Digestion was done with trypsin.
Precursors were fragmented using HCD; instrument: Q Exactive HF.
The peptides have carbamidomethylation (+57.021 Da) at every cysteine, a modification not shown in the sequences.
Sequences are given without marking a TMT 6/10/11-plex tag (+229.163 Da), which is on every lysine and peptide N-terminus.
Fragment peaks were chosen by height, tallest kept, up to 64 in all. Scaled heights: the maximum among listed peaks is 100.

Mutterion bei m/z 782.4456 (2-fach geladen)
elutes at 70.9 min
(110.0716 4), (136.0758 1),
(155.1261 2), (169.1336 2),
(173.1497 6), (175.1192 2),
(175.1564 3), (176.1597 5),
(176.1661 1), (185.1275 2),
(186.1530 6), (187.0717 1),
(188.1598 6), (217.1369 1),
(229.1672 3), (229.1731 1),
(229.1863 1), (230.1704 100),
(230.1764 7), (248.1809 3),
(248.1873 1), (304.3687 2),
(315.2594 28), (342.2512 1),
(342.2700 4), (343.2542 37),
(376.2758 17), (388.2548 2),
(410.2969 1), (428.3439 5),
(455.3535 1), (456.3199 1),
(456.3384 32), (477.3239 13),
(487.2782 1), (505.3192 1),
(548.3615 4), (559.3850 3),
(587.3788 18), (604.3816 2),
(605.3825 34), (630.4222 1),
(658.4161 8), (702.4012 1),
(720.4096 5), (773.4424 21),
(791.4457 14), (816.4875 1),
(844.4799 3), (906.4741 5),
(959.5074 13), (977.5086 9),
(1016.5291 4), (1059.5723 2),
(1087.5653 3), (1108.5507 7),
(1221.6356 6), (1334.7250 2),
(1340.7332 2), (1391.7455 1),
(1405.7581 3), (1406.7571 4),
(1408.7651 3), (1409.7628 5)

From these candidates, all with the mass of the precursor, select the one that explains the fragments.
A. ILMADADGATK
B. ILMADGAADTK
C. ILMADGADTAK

Option A.

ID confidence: firm, 99%
Marked peaks: y1 376.2758; y2 477.3239; y3 548.3615; y4 605.3825; y5 720.4096; y6 791.4457; y7 906.4741; y8 977.5086; y9 1108.5507; y10 1221.6356; b1 343.2542; b2 456.3384; b3 587.3788; b4 658.4161; b5 773.4424; b6 844.4799; b7 959.5074; b8 1016.5291; b9 1087.5653; y5-H2O 702.4012; a1 315.2594; a2 428.3439; a3 559.3850; a4 630.4222; a6 816.4875; a9 1059.5723; internal AD 187.0717; tag ion 230.1704